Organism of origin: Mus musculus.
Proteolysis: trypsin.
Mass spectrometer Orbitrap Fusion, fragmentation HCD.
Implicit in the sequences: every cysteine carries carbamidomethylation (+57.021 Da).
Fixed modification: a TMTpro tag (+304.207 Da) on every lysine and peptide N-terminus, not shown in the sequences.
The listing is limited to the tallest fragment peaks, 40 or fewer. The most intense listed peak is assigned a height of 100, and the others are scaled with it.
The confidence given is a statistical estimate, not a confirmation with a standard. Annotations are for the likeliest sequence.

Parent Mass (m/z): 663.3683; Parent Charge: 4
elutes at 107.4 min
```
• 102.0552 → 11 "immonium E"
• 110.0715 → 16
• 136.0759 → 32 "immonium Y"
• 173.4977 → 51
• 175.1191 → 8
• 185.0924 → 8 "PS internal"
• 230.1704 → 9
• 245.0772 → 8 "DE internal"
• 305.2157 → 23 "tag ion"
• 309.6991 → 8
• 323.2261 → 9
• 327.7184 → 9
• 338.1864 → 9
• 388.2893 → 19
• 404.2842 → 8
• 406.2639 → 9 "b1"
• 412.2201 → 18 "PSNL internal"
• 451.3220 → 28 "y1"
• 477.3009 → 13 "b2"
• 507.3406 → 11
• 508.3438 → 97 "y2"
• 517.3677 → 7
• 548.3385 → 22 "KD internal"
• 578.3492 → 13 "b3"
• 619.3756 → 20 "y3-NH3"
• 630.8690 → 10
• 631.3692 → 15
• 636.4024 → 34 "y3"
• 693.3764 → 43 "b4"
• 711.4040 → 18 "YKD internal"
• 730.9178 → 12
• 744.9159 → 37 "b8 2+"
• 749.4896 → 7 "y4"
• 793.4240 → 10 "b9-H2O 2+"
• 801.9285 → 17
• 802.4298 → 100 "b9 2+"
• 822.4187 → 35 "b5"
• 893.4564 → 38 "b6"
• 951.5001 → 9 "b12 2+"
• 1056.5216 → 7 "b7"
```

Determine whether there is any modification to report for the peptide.
Modifications to report: none.

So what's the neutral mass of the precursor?
(m/z − 1.00728) × 4 = 2649.444 Da.

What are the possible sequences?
{"TATDEAYKDPSNLQGK": "99%"}